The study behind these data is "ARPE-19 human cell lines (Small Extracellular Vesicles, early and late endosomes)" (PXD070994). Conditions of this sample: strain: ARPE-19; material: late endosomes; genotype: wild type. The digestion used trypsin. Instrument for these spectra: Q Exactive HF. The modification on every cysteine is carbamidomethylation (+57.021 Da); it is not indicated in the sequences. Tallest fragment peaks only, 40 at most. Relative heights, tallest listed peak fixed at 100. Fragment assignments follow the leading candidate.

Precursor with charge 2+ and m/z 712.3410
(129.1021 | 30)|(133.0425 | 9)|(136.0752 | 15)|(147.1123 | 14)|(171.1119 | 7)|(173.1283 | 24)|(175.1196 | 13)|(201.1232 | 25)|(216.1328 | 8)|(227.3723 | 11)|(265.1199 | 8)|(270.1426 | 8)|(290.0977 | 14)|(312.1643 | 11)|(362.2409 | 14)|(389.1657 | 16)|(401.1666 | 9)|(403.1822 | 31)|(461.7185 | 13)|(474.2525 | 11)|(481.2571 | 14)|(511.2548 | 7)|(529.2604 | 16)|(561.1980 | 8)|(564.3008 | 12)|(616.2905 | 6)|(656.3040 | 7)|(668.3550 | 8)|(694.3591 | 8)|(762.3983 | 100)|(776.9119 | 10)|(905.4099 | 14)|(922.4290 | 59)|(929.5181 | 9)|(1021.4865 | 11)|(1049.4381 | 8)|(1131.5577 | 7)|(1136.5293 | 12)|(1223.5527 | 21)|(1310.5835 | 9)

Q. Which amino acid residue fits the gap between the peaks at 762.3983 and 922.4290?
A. Observed difference: 160.0307. Matching residue: cysteine (C) with carbamidomethylation. Residue mass: 160.0306.

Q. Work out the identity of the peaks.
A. 147.1123 (y1 +K) | 362.2409 (y3 +KS) | 564.3008 (y5 +SD) | 762.3983 (y7 +PT) | 922.4290 (y8 +C) | 461.7185 (y8++) | 1021.4865 (y9 +V) | 511.2548 (y9++) | 1136.5293 (y10 +D) | 1223.5527 (y11 +S) | 1310.5835 (y12 +S) | 201.1232 (b2 +LS) | 403.1822 (b4 +SD) | 129.1021 (y1-H2O) | 216.1328 (y2-H2O) | 905.4099 (y8-NH3) | 270.1426 (b3-H2O) | 173.1283 (a2) | 290.0977 (internal-SSD) | 389.1657 (internal-SSDV) | 401.1666 (internal-PTSD) | 529.2604 (internal-PTSDK) | 616.2905 (internal-PTSDKS) | 133.0425 (C(cam) immonium)

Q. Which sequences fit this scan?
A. {"LSSDVCPTSDKSK": "very high, 99%"}

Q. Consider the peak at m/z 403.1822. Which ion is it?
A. m/z 403.1822 = b4; the first 4 residues (LSSD), charge 1+.